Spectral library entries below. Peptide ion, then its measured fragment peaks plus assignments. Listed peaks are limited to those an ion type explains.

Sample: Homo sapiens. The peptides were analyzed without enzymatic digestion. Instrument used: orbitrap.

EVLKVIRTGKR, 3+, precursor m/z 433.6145
1. 102.056,4 a1
2. 175.119,13 y1
3. 186.124,4 internal GK
4. 201.123,21 a2
5. 211.108,2 b2-H2O
6. 229.119,4 b2
7. 242.186,2 internal LK
8. 319.883,2 y8+++
9. 461.281,2 y4
10. 526.854,2 y9-H2O++
11. 527.350,4 y9-NH3++
12. 551.354,2 b5-H2O
13. 730.468,10 y6
14. 812.508,5 y7-NH3
15. 829.536,36 y7
16. 940.604,8 y8-NH3
17. 957.631,55 y8
18. 1070.716,100 y9
19. 1106.706,4 b10-H2O
20. 1169.787,11 y10
21. 1298.825,15 p
Certainty: 0.99